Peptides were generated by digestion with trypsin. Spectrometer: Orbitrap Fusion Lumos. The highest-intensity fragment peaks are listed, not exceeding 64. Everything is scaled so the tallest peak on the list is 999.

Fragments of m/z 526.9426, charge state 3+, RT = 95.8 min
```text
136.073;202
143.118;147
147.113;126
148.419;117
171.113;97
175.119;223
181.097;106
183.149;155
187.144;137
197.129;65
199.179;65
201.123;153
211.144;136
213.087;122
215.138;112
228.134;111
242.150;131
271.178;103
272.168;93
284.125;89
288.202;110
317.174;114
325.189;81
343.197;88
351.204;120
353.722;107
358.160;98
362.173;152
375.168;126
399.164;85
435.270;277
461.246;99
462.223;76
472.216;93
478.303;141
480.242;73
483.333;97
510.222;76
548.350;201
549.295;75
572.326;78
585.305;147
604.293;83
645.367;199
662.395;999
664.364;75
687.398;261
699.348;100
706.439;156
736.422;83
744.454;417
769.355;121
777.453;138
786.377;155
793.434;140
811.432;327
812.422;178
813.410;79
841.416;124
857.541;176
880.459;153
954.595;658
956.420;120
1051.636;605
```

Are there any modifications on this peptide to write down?
None.

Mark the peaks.
175.119,y1
271.178,y2-NH3
288.202,y2
375.168,b3
435.270,y3
472.216,b4
548.350,y4
585.305,b5
645.367,y5-NH3
662.395,y5
699.348,b6
769.355,b7-NH3
786.377,b7
793.434,y6
880.459,y7

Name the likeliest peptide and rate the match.
KMDPLNSMNIFLR (secure, 99%)

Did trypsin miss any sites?
The peptide has 1, after K1.

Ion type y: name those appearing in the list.
y1, y2, y3, y4, y5, y6 and y7.